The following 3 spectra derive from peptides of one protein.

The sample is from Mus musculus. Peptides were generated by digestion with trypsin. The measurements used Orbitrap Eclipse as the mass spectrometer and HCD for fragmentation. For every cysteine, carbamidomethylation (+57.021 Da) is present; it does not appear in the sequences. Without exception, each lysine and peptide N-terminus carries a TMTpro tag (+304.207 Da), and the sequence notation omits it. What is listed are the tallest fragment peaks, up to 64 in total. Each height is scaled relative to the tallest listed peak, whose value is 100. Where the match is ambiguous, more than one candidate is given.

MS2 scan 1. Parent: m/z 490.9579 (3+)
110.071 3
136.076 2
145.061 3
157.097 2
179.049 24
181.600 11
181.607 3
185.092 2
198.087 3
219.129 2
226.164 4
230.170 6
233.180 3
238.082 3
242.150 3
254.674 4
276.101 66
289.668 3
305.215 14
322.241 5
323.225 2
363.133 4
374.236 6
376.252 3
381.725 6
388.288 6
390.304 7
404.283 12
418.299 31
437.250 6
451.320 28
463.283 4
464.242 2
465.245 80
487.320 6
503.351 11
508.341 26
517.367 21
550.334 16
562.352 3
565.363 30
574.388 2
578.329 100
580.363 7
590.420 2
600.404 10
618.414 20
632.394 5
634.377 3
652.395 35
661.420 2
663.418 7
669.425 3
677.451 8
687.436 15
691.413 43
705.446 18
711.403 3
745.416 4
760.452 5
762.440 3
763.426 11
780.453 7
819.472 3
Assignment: CLLQSGGK (prob. 99%)
What each peak is:
| m/z | ion |
|---|---|
| 145.061 | int(SG) |
| 226.164 | y1++ |
| 242.150 | int(LQ) |
| 254.674 | y2++ |
| 305.215 | intact tag |
| 381.725 | y5-H2O++ |
| 437.250 | a1 |
| 451.320 | y1 |
| 465.245 | b1 |
| 508.341 | y2 |
| 550.334 | a2 |
| 565.363 | y3 |
| 578.329 | b2 |
| 652.395 | y4 |
| 663.418 | a3 |
| 691.413 | b3 |
| 762.440 | y5-H2O |
| 763.426 | y5-NH3 |
| 780.453 | y5 |
| 819.472 | b4 |

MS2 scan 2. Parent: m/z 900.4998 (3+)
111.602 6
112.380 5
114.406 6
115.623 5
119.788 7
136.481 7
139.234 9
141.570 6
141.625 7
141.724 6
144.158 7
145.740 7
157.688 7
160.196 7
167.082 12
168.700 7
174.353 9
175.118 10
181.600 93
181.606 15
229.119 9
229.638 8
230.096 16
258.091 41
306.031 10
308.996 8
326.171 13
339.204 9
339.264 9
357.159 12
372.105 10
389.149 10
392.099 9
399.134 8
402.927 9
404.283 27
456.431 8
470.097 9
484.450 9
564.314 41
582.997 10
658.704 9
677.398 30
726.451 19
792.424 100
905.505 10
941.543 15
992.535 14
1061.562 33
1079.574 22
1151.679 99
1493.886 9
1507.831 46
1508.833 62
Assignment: VCLDLSSLPCVPLSQPVELLR (prob. 99%)
What each peak is:
| m/z | ion |
|---|---|
| 175.118 | y1 |
| 229.119 | int(LD) |
| 230.096 | int(PC-CO) |
| 258.091 | int(PC) |
| 326.171 | int(PVE) |
| 357.159 | int(PCV) |
| 389.149 | int(CLD) |
| 404.283 | b1 |
| 564.314 | b2 |
| 677.398 | b3 |
| 726.451 | y6 |
| 792.424 | b4 |
| 905.505 | b5 |
| 941.543 | y8 |
| 992.535 | b6 |
| 1061.562 | b7-H2O |
| 1079.574 | b7 |
| 1151.679 | y10 |
| 1507.831 | y13 |
| 1508.833 | y13 isotope |

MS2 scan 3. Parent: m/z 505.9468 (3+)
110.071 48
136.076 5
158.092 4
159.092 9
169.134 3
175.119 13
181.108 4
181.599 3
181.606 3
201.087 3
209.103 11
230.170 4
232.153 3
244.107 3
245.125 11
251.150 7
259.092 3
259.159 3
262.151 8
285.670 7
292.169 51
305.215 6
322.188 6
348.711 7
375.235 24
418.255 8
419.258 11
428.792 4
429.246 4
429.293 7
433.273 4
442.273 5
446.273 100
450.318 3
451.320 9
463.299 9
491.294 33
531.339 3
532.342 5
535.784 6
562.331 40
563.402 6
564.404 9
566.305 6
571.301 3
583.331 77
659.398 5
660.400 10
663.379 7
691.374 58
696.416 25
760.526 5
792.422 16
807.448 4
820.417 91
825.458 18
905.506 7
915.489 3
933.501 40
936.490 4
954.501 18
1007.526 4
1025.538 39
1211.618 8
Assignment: WAEELHALSR (prob. 99%)
What each peak is:
| m/z | ion |
|---|---|
| 110.071 | imm. H |
| 158.092 | y1-NH3 |
| 159.092 | imm. W |
| 175.119 | y1 |
| 181.108 | int(HA-CO) |
| 201.087 | int(AE) |
| 209.103 | int(HA) |
| 245.125 | y2-NH3 |
| 251.150 | int(LH) |
| 259.092 | int(EE) |
| 262.151 | y2 |
| 292.169 | y5++ |
| 305.215 | intact tag |
| 322.188 | int(LHA) |
| 348.711 | y6++ |
| 375.235 | y3 |
| 429.246 | y4-NH3 |
| 446.273 | y4 |
| 463.299 | a1 |
| 491.294 | b1 |
| 535.784 | b6++ |
| 562.331 | b2 |
| 566.305 | y5-NH3 |
| 571.301 | b7++ |
| 583.331 | y5 |
| 663.379 | a3 |
| 691.374 | b3 |
| 696.416 | y6 |
| 792.422 | a4 |
| 807.448 | y7-H2O |
| 820.417 | b4 |
| 825.458 | y7 |
| 905.506 | a5 |
| 915.489 | b5-H2O |
| 933.501 | b5 |
| 936.490 | y8-H2O |
| 954.501 | y8 |
| 1007.526 | y9-H2O |
| 1025.538 | y9 |

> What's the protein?
Protein arginine N-methyltransferase 9 (Prmt9, Q3U3W5).

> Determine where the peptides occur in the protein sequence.
WAEELHALSR (73-82), CLLQSGGK (684-691), VCLDLSSLPCVPLSQPVELLR (739-759).

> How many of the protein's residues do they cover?
They account for 39 of the protein's 846 residues (5%).